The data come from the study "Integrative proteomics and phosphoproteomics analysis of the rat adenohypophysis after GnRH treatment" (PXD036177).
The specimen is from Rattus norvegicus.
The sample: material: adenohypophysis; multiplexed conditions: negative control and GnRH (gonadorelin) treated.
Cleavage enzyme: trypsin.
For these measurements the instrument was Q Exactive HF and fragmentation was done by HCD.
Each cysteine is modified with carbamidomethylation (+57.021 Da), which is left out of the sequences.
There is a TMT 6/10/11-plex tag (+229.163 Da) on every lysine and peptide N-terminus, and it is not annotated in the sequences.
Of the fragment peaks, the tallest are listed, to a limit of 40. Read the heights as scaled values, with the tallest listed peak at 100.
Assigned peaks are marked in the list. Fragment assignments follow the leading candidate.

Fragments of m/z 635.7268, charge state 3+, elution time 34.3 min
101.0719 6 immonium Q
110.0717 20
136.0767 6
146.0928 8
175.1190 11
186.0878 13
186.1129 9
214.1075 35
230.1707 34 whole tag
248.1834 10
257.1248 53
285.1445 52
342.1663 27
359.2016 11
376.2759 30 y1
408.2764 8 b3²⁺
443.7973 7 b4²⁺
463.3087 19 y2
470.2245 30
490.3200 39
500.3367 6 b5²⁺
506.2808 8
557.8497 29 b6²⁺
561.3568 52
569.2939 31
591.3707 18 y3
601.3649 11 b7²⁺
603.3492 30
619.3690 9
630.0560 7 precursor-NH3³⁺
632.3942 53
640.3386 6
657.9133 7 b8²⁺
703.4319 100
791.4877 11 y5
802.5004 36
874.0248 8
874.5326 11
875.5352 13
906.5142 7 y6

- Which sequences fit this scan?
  {"KVEALDSLQSK": "almost certain"}

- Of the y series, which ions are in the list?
  y1, y2, y3, y5 and y6.

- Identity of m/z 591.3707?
  Ion y3 is the peak at m/z 591.3707: the last 3 residues (QSK), charge 1+.

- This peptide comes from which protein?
  Mitofusin-2 (Mfn2, Q8R500), residues 720 to 730.